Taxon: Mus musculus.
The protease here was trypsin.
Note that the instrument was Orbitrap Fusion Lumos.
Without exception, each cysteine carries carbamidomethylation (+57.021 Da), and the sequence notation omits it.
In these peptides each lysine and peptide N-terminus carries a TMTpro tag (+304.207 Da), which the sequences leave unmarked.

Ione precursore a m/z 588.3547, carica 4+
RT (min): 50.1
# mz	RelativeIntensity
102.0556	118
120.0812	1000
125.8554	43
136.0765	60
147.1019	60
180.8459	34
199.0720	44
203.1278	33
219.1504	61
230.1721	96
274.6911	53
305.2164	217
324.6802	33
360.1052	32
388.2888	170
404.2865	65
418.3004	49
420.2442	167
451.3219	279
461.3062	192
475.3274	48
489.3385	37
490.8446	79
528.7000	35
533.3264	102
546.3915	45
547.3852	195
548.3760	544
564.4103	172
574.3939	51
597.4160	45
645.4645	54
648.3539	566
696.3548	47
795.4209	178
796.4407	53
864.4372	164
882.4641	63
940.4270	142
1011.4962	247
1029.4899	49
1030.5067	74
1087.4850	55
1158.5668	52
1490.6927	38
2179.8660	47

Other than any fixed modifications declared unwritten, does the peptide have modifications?
No, there is none to report.

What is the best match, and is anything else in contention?
DLDFSEFVIKPK 99%

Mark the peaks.
- 102.06: imm. E
- 120.08: imm. F
- 274.69: y2^2
- 305.22: whole tag
- 420.24: b1
- 451.32: y1
- 490.84: y3^2
- 533.33: b2
- 546.39: IK internal
- 547.39: y4^2
- 548.38: y2
- 645.46: VIK internal
- 648.35: b3
- 795.42: b4
- 864.44: b5-H2O
- 882.46: b5
- 1011.50: b6
- 1158.57: b7

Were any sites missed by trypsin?
No missed sites.